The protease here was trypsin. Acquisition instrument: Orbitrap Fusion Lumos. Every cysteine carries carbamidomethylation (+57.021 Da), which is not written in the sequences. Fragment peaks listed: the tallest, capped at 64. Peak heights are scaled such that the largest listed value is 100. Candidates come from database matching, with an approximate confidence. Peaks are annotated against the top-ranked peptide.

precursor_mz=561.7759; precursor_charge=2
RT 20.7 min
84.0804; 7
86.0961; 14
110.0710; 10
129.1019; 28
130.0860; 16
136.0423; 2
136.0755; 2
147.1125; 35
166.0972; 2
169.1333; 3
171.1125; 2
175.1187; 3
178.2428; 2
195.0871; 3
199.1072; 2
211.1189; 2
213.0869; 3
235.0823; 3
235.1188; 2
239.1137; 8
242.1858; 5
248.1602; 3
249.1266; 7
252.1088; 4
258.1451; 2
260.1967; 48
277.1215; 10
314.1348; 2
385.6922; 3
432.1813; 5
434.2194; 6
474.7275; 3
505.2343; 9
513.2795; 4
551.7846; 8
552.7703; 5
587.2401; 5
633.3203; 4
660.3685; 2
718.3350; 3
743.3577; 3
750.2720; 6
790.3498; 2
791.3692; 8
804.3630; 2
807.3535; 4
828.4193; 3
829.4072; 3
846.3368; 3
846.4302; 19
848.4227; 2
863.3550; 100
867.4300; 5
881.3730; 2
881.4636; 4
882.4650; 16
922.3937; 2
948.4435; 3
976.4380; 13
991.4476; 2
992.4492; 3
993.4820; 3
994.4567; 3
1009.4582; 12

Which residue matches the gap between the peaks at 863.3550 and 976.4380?
The separation is 113.0830, consistent with leucine or isoleucine (L/I) at residue mass 113.0841.

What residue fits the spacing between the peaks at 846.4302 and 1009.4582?
They sit 163.0280 apart, and that matches methionine (M) with dioxidation (residue mass 163.0303).

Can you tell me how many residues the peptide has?
9 amino acid residues.

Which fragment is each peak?
immonium K-NH3 84.0804, immonium L/I 86.0961, y1-H2O+ 129.1019, y1-NH3+ 130.0860, y1+ 147.1125, y2-H2O+ 242.1858, a2+ 249.1266, y2+ 260.1967, b2+ 277.1215, b7++ 432.1813, y8++ 505.2343, precursor-H2O++ 552.7703, y5+ 660.3685, y7-H2O+ 828.4193, y7-NH3+ 829.4072, b7-NH3+ 846.3368, y7+ 846.4302, b7+ 863.3550, a8+ 948.4435, b8+ 976.4380, y8-H2O+ 991.4476, y8+ 1009.4582

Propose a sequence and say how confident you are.
* LM(+31.99)GEREDLK (very likely, 90%)

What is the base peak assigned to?
The peak at m/z 863.3550 belongs to b7+, i.e. the first 7 residues (LMGERED), charge 1+.

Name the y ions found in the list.
y1, y2, y5, y7 and y8.

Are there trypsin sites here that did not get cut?
1, C-terminal to R5.

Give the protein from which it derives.
3-phosphoglycerate dehydrogenase (CTM58_04520, A0A2M8TU09), residues 236 to 244 (not unique: other genes encoding it, 3).